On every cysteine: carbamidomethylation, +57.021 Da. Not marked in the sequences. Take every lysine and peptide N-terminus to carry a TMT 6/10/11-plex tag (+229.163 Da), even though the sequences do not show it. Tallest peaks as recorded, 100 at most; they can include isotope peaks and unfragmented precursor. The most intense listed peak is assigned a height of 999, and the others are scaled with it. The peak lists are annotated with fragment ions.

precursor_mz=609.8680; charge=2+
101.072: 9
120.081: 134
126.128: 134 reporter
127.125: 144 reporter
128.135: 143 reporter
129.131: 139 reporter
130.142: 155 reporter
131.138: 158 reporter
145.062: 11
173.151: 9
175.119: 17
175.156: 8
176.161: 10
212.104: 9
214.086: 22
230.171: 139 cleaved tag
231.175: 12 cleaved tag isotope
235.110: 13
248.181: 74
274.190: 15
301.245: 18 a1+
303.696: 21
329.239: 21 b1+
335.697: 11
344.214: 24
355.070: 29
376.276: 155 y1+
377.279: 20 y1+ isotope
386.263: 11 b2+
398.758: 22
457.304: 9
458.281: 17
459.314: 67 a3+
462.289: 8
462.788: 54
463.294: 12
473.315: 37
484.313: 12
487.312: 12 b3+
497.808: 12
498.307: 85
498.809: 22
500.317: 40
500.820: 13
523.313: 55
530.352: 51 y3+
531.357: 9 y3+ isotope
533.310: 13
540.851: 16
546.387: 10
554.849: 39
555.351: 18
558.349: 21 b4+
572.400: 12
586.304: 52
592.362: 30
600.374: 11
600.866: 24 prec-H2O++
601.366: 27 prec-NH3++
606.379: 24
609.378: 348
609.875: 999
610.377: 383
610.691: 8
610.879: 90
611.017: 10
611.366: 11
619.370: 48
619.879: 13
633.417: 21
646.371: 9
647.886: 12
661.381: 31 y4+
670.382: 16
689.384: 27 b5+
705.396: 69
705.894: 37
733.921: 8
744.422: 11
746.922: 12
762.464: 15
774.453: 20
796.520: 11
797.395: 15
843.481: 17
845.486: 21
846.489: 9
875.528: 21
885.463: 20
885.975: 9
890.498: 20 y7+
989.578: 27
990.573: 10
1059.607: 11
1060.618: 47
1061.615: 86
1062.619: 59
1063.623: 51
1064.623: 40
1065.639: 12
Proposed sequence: VGTAMPGK, 0.99
Formula: C48[13C]8H97N11[15N]2O14S; Precursor mass error: +0.6 ppm; Bonds covered: 6 of 7; Source protein: 1,4-alpha-glucan branching enzyme (Gbe1, A0A0G2JTB2); Organism: Rattus norvegicus; Neutral mass: 1217.721 Da; Stretches of unproven order: P6-G7

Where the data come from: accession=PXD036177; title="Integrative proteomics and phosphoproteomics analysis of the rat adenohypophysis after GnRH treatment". Organism: Rattus norvegicus. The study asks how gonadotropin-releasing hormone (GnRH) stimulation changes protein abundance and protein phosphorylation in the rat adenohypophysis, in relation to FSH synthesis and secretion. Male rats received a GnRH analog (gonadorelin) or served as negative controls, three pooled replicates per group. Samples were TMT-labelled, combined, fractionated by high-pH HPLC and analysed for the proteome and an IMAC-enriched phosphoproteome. Cleaved with trypsin. The spectra come from Q Exactive HF, and fragmentation was by HCD.